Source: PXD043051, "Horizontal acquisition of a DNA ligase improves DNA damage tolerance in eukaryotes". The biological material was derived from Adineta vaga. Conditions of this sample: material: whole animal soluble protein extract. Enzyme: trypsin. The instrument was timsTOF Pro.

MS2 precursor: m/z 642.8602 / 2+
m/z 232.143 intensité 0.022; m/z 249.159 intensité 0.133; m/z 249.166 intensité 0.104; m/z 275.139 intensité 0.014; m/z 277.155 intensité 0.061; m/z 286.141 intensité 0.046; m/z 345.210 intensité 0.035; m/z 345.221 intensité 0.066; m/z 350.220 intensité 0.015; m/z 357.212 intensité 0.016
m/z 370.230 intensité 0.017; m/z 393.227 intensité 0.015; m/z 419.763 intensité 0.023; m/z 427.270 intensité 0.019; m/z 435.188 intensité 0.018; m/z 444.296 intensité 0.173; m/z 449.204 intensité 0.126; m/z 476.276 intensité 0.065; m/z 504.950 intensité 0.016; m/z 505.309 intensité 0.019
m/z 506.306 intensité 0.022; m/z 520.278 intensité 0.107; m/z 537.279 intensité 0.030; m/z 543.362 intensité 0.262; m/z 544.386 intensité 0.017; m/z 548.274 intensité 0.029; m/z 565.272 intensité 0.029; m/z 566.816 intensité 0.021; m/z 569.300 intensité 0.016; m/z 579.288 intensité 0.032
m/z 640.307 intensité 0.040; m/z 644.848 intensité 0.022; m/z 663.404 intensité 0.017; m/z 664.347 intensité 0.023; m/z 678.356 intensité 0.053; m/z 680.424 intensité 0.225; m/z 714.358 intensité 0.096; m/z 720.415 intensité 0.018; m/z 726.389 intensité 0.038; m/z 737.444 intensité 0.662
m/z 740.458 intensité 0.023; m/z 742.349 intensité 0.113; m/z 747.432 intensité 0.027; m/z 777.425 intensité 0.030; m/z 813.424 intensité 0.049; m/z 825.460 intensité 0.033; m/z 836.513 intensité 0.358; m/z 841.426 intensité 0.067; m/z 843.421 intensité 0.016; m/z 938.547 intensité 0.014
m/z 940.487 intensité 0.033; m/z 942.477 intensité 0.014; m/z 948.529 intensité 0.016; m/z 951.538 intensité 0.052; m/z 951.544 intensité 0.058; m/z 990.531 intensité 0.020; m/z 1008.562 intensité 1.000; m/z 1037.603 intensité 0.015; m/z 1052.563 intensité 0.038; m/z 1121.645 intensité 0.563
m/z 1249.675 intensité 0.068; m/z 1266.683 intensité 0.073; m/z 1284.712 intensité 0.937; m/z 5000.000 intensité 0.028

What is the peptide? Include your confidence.
YLGDVGHVVIGR - 99%

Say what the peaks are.
1008.562 -> y10, 1284.712 -> parent, 737.444 -> y7, 1121.645 -> y11, 836.513 -> y8, 543.362 -> y5, 680.424 -> y6, 444.296 -> y4, 249.159 -> a2, 449.204 -> b4, 742.349 -> b7, 520.278 -> a5, 714.358 -> a7, 841.426 -> b8, 345.221 -> y3, 476.276 -> y9(2+), 277.155 -> b2, 951.538 -> y9, 813.424 -> a8, 286.141 -> int. LGD, 940.487 -> b9, 548.274 -> b5, 232.143 -> y2, 427.270 -> y4-NH3, 720.415 -> y7-NH3, 663.404 -> y6-NH3, 393.227 -> int. VGHV

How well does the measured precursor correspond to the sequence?
theoretical_mz=642.8566; error=+5.6 ppm.

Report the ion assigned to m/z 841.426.
The peak at m/z 841.426 comes from b8, that is, the first 8 residues (YLGDVGHV), charge 1+.